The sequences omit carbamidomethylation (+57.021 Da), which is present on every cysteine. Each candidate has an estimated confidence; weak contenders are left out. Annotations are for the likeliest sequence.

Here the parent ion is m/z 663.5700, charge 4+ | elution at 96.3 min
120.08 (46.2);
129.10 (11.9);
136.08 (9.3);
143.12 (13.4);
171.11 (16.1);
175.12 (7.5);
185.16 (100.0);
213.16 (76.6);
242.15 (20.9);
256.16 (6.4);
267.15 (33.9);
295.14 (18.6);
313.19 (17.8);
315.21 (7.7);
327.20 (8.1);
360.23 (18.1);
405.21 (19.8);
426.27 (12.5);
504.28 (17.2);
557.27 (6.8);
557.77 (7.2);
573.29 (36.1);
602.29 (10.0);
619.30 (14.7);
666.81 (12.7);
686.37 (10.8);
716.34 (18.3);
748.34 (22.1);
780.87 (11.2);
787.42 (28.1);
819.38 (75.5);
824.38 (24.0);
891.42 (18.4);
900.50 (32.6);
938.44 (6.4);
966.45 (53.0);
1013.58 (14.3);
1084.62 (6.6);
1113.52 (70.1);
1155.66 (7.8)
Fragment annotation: {"175.12": "y1 +R", "602.29": "y9 2+", "666.81": "y10 2+ +E", "716.34": "y11 2+ +V", "780.87": "y12 2+ +E", "824.38": "y13 2+ +S", "938.44": "y15 2+ +DL", "891.42": "b8", "136.08": "immonium Y"}
First choice: KPNYSSVDLSEVEWEDRDDVLR (very likely)
Modifications: none
Share of listed intensity explained: 12%
Bonds covered: 8 of 21
Neutral mass: 2650.251 Da
Residues whose order the peaks leave open: K1-V7, W14-L21

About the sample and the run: Species in the dataset: Mus musculus and Rattus norvegicus. Cleaved with trypsin. The data were collected using HCD fragmentation.